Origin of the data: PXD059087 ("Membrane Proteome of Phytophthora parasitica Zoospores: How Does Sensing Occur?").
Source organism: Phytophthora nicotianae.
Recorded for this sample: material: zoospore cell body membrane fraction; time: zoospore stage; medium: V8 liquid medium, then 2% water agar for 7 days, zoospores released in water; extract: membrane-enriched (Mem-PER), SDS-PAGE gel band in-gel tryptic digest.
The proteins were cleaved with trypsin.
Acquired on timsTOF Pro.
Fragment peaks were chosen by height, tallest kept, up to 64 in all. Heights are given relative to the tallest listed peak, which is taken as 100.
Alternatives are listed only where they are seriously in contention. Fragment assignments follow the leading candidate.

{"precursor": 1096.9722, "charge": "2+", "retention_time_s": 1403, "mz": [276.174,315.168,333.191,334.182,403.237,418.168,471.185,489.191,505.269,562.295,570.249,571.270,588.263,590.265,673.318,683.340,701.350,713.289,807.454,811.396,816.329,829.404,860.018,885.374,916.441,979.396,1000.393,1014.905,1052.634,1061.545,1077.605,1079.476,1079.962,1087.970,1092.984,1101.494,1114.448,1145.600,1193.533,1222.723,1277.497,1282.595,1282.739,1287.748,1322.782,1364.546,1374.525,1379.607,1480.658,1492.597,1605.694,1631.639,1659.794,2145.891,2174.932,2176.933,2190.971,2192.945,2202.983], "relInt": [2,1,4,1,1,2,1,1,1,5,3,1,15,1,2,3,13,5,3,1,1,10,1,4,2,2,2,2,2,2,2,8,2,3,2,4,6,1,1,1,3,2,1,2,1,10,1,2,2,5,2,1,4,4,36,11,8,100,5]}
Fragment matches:
333.191,y3
505.269,y5
562.295,y6
713.289,y7
885.374,y9
1000.393,y10
1114.448,y11
1277.497,y12
1364.546,y13
1492.597,y14
1605.694,y15
489.191,b6
588.263,b7
701.350,b8
829.404,b9
916.441,b10
1193.533,b12
1379.607,b14
1480.658,b15
1631.639,b16
471.185,b6-H2O
570.249,b7-H2O
683.340,b8-H2O
811.396,b9-H2O
1087.970,precursor-H2O 2+
2192.945,precursor
315.168,internal GSAV
Best candidate: SADGSAVIQSYNDATC(triox)GTAGTR (probable, 90%)
Modified residues: trioxidation on C16 | Formula: C85H137N27O39S | Theoretical neutral mass: 2191.9288 Da | Measured neutral mass: 2191.930 Da | Residues whose order the peaks leave open: S1-A6, T18-A19, G20-R22